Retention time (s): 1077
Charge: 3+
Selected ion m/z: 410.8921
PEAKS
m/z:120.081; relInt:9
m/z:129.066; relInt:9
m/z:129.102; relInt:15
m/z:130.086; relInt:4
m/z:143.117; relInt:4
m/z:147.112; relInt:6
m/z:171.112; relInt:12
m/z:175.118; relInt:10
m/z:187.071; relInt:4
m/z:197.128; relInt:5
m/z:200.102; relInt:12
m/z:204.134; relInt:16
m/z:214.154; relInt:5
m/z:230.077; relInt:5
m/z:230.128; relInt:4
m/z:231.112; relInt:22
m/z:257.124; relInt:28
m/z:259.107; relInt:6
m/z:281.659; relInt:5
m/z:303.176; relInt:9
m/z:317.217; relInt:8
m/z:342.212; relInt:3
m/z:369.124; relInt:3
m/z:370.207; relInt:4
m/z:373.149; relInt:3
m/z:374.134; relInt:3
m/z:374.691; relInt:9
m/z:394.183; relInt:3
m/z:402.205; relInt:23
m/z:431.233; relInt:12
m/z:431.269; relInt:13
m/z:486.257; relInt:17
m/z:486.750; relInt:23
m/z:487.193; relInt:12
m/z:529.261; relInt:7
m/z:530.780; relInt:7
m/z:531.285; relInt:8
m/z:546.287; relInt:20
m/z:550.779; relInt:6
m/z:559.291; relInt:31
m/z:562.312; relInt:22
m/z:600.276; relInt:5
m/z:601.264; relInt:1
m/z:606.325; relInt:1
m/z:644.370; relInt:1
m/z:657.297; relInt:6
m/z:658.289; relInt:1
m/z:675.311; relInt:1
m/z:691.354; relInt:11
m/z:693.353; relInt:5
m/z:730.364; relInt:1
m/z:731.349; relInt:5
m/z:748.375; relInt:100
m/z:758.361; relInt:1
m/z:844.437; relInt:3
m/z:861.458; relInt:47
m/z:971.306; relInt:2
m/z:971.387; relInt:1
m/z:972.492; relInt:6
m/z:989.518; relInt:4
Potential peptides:
* LGAQIGEMKQR (99%)
PTMs: none | Theoretical neutral mass: 1229.6550 Da | Share of listed intensity explained: 68% | Bond coverage: 10 of 10 | Protein: Kinase, SCY1 (SS50377_17229, V6LEZ7) | Protein positions: 575-585
Interpreted peaks: 175.118 -> y1 +R | 303.176 -> y2 +Q | 431.269 -> y3 +K | 562.312 -> y4 +M | 281.659 -> y4^2 | 691.354 -> y5 +E | 748.375 -> y6 +G | 374.691 -> y6^2 | 861.458 -> y7 +I | 431.233 -> y7^2 | 989.518 -> y8 +Q | 530.780 -> y9^2 +A | 559.291 -> y10^2 +G | 171.112 -> b2 +LG | 370.207 -> b4 +AQ | 730.364 -> y6-18 | 731.349 -> y6-17 | 844.437 -> y7-17 | 972.492 -> y8-17 | 486.257 -> y8-18^2 | 486.750 -> y8-17^2 | 550.779 -> y10-17^2 | 143.117 -> a2 | 214.154 -> a3 | 342.212 -> a4 | 129.066 -> internal-GA | 187.071 -> internal-GE | 200.102 -> internal-AQ | 257.124 -> internal-GAQ | 531.285 -> y9^2 iso1

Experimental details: Species sampled: Spironucleus salmonicida. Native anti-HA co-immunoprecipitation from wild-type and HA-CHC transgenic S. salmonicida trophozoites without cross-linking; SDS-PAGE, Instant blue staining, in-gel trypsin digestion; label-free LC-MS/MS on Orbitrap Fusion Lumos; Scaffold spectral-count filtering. Protease for the digest: trypsin. Measured on Orbitrap Fusion Lumos.